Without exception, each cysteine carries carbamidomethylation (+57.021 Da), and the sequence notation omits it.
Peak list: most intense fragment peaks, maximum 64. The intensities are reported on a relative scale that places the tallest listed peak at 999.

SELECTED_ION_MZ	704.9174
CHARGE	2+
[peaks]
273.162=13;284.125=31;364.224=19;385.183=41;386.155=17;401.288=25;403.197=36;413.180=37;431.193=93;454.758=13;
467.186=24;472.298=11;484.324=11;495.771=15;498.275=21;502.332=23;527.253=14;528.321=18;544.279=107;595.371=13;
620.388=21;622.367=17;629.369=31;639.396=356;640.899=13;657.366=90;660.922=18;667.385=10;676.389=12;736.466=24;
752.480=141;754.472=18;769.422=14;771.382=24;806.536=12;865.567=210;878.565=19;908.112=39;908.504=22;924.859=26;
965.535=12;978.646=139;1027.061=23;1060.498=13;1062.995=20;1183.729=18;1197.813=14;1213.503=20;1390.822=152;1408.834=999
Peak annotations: y5 at 544.279 | y6 at 657.366 | b6 at 639.396 | b7 at 752.480 | b8 at 865.567 | y5-NH3 at 527.253 | b6-NH3 at 622.367 | precursor at 1408.834
ID: IQRGALILSNVQP
Probability correct: 0.65
Neutral mass: 1407.820 Da

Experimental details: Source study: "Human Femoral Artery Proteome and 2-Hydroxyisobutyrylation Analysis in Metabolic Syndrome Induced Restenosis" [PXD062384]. The sample under study is from Homo sapiens. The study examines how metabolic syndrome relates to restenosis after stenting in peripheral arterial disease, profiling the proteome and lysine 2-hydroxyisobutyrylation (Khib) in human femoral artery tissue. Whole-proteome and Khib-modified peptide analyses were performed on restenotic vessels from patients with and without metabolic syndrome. Peptides were generated by digestion with trypsin. Note that the instrument was timsTOF Pro. Fragment peaks have been charge-reduced to 1+ wherever their charge could be determined.